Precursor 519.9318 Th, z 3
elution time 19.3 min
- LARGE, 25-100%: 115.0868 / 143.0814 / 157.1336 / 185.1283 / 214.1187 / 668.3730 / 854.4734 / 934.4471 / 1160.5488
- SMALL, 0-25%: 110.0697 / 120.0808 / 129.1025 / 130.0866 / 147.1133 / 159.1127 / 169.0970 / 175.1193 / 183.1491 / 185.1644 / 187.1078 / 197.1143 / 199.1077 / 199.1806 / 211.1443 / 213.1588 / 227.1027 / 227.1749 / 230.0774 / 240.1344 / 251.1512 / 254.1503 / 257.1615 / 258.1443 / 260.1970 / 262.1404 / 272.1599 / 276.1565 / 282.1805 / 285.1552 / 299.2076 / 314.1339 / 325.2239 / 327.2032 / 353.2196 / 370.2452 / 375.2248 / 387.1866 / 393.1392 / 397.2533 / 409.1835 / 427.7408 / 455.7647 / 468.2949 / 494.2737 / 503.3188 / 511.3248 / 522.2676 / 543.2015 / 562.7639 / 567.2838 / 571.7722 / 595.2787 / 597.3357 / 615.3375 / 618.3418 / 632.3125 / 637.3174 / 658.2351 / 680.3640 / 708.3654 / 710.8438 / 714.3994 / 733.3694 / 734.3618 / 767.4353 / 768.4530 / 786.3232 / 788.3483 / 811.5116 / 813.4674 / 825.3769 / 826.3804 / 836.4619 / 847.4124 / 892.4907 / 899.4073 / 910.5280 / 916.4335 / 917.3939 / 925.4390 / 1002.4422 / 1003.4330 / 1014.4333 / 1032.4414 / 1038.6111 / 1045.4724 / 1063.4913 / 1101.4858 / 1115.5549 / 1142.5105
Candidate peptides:
  AAAALPESNDDKLDK | 0.99
Modified residues: none
Chemical formula: C65H108N18O26
Theoretical neutral mass: 1556.7682 Da
Bonds covered: 13 of 14
From protein: Uncharacterized protein (SMACR_06302, A0A8S8ZA79)
Protein's organism: Sordaria macrospora
Observed mass: 1556.774 Da
Fragment annotation:
1160.5488 → y10
143.0814 → b2
115.0868 → a2
934.4471 → y8
214.1187 → b3
1063.4913 → y9
129.1025 → y1-H2O
147.1133 → y1
285.1552 → b4
130.0866 → y1-NH3
503.3188 → y4
262.1404 → y2
618.3418 → y5
353.2196 → int. AALP
543.2015 → int. PESND
847.4124 → y7
733.3694 → y6
257.1615 → a4
658.2351 → int. PESNDD
375.2248 → y3
1045.4724 → y9-H2O
327.2032 → int. AAAL
571.7722 → y10-H2O^2
282.1805 → int. ALP
314.1339 → int. PES
916.4335 → y8-H2O
637.3174 → y11^2
Probable second peptide in the scan: AISVAEAHLK [z=2] - b2 185.1283, y2 260.1970, b3 272.1599, y3 397.2533, y4 468.2949, y5 597.3357, y6 668.3730, y8 854.4734, b9 892.4907

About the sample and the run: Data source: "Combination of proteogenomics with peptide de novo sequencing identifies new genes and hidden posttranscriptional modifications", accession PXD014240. Biological source: Sordaria macrospora. Experimental condition: strain: R19027 (wild type); genotype: wild type; genome: PRJNA391581; material: mycelium; time: 7 days; medium: BMM liquid medium; method: trypsin digestion, pH 8. Enzyme used for proteolysis: trypsin.